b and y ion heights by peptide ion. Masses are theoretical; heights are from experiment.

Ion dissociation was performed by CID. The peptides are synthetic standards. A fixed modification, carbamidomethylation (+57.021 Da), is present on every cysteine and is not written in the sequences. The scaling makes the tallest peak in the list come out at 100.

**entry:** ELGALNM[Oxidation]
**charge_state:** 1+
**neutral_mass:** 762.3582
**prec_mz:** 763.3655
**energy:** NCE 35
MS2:
243.134   2% [b2]
280.096   100% [y2]
300.155   2% [b3]
371.193   7% [b4]
393.180   57% [y3]
464.217   18% [y4]
484.277   26% [b5]
521.239   67% [y5]
598.320   49% [b6]
634.323   3% [y6]
//

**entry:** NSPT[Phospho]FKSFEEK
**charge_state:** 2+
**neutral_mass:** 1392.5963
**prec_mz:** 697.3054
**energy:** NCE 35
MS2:
276.155   11% [y2]
299.135   2% [b3]
320.153   2% [y5^2]
378.160   2% [b6^2]
405.198   3% [y3]
421.676   3% [b7^2]
457.735   3% [y7^2]
480.149   5% [b4]
495.210   3% [b8^2]
548.242   84% [y8^2]
552.266   5% [y4]
559.731   2% [b9^2]
596.768   50% [y9^2]
624.253   10% [b10^2]
627.217   8% [b5]
639.298   72% [y5]
640.284   100% [y10^2]
755.312   3% [b6]
767.393   13% [y6]
842.344   5% [b7]
914.462   27% [y7]
989.413   2% [b8]
1095.476   7% [y8]
1118.455   10% [b9]
1192.529   5% [y9]
1247.498   4% [b10]
//

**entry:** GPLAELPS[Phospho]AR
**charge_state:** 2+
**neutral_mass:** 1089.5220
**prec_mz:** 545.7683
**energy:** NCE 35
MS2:
155.081   1% [b2]
175.119   4% [y1]
246.156   5% [y2]
268.166   16% [b3]
312.149   2% [y5^2]
339.203   28% [b4]
376.671   2% [y6^2]
412.189   81% [y7^2]
413.154   26% [y3]
468.245   48% [b5]
510.207   90% [y4]
517.258   49% [y9^2]
581.329   100% [b6]
623.291   52% [y5]
678.382   3% [b7]
752.334   36% [y6]
823.371   39% [y7]
845.380   2% [b8]
916.418   1% [b9]
936.455   6% [y8]
//

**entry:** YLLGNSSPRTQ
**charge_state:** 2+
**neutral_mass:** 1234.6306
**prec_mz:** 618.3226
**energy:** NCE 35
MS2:
248.124   4% [y2]
277.155   2% [b2]
390.239   2% [b3]
404.225   7% [y3]
480.249   1% [y9^2]
494.764   1% [b9^2]
501.278   100% [y4]
545.288   2% [b10^2]
561.303   2% [b5]
588.310   60% [y5]
648.335   16% [b6]
735.367   32% [b7]
832.420   3% [b8]
988.521   8% [b9]
1089.569   10% [b10]
//

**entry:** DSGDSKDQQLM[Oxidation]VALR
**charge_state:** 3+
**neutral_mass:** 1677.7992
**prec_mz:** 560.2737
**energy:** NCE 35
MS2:
175.119   6% [y1]
203.066   8% [b2]
260.088   1% [b3]
288.203   6% [y2]
303.176   3% [y5^2]
359.240   22% [y3]
375.115   6% [b4]
417.167   3% [b8^2]
423.747   4% [y7^2]
458.309   23% [y4]
462.147   3% [b5]
481.197   17% [b9^2]
487.776   3% [y8^2]
537.739   22% [b10^2]
545.290   3% [y9^2]
590.242   2% [b6]
605.344   44% [y5]
609.337   8% [y10^2]
611.256   10% [b11^2]
652.853   31% [y11^2]
660.790   9% [b12^2]
696.309   7% [b13^2]
705.269   2% [b7]
710.367   17% [y12^2]
718.428   17% [y6]
738.877   100% [y13^2]
752.851   5% [b14^2]
833.327   4% [b8]
846.487   2% [y7]
961.386   7% [b9]
1074.470   1% [b10]
//

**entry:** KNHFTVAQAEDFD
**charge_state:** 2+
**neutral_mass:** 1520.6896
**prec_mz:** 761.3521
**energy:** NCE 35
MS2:
243.145   4% [b2]
281.113   7% [y2]
364.198   4% [b6^2]
380.204   7% [b3]
396.140   4% [y3]
399.716   6% [b7^2]
463.746   2% [b8^2]
499.264   10% [b9^2]
525.183   10% [y4]
527.273   20% [b4]
563.786   18% [b10^2]
596.220   42% [y5]
621.299   69% [b11^2]
628.320   29% [b5]
640.283   9% [y11^2]
694.833   100% [b12^2]
697.305   53% [y12^2]
724.278   18% [y6]
727.389   41% [b6]
795.316   24% [y7]
798.426   27% [b7]
894.384   8% [y8]
926.484   27% [b8]
995.432   9% [y9]
997.521   17% [b9]
1126.564   14% [b10]
1142.500   6% [y10]
1241.591   10% [b11]
1279.559   12% [y11]
1393.602   16% [y12]
//

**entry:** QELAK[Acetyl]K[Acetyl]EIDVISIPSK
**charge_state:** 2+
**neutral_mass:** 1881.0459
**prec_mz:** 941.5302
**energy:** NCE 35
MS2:
331.198   100% [y3]
371.193   4% [b3]
442.230   6% [b4]
444.282   12% [y4]
531.314   36% [y5]
570.301   1% [b9^2]
612.335   8% [b5]
619.835   1% [b10^2]
644.398   21% [y6]
720.919   9% [y12^2]
743.466   22% [y7]
756.438   3% [y13^2]
776.435   1% [b13^2]
782.441   9% [b6]
812.980   10% [y14^2]
824.961   7% [b14^2]
858.493   27% [y8]
868.477   2% [b15^2]
877.501   3% [y15^2]
911.483   13% [b7]
971.577   17% [y9]
1024.567   11% [b8]
1100.620   42% [y10]
1139.594   9% [b9]
1238.663   20% [b10]
1270.725   47% [y11]
1351.747   36% [b11]
1438.779   14% [b12]
1440.831   17% [y12]
1511.868   14% [y13]
1551.863   37% [b13]
1624.952   4% [y14]
1735.948   2% [b15]
//

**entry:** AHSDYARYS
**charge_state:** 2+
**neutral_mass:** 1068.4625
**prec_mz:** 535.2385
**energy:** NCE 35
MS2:
209.103   38% [b2]
248.629   1% [y4^2]
269.113   2% [y2]
296.135   7% [b3]
323.135   1% [b6^2]
401.186   10% [b7^2]
411.162   8% [b4]
425.214   5% [y3]
482.717   20% [b8^2]
496.251   20% [y4]
499.720   36% [y8^2]
574.226   5% [b5]
645.263   5% [b6]
659.315   14% [y5]
774.342   20% [y6]
801.364   4% [b7]
861.374   100% [y7]
//

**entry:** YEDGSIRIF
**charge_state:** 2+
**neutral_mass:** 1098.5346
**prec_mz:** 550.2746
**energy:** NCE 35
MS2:
166.086   3% [y1]
279.170   5% [y2]
293.113   42% [b2]
408.140   12% [b3]
411.193   2% [b7^2]
435.271   15% [y3]
465.162   2% [b4]
467.735   16% [b8^2]
635.388   7% [y5]
665.278   3% [b6]
692.409   17% [y6]
807.436   100% [y7]
821.379   12% [b7]
934.463   11% [b8]
936.479   5% [y8]
//

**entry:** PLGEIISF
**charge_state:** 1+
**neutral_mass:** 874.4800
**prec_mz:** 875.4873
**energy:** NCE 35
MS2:
268.166   3% [b3]
366.202   1% [y3]
397.208   42% [b4]
510.292   72% [b5]
623.376   100% [b6]
665.350   5% [y6]
710.408   54% [b7]
//

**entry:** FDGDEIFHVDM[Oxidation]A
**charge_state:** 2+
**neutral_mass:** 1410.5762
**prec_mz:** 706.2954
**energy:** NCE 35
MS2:
237.090   6% [y2]
263.103   6% [b2]
320.124   4% [b3]
352.117   4% [y3]
368.160   4% [y6^2]
435.151   10% [b4]
451.186   8% [y4]
489.223   6% [y8^2]
530.740   12% [b9^2]
546.737   20% [y9^2]
564.194   14% [b5]
575.248   12% [y10^2]
588.245   46% [y5]
632.761   12% [y11^2]
661.772   100% [b11^2]
677.278   62% [b6]
735.313   44% [y6]
824.346   12% [b7]
848.397   24% [y7]
961.405   14% [b8]
977.440   20% [y8]
1060.473   16% [b9]
1092.467   8% [y9]
1149.488   22% [y10]
1175.500   20% [b10]
//